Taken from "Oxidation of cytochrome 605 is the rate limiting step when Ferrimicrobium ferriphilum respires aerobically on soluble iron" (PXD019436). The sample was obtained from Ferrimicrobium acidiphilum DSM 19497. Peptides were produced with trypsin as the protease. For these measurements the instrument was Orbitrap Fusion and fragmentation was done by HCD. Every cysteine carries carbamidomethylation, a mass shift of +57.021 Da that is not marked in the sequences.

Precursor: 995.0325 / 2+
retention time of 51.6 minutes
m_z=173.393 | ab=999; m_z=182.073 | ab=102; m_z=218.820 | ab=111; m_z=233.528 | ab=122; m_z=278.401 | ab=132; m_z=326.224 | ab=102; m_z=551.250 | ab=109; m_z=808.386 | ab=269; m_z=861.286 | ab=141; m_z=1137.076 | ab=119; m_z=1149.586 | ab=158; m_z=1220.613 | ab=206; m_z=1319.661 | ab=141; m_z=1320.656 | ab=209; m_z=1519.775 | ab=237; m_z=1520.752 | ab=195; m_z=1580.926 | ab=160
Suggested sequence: VTLGVAEVAELVGLSESMGK (probable)
Modified residues: none
Elemental formula: C86H149N21O30S
Precursor error: +0.2 ppm
Matched intensity: 28%
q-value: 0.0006
Protein match: Arginine transport ATP-binding protein ArtM (artM, A0A0D8FQ33)
Position in protein: 111-130
Protein's organism: Ferrimicrobium acidiphilum
Order taken from the database: V1-V5, A6-V8, E10-V12, G13-S15, E16-K20
Peak identities:
551.250  y5
808.386  y8
1149.586  y11
1220.613  y12
1519.775  y15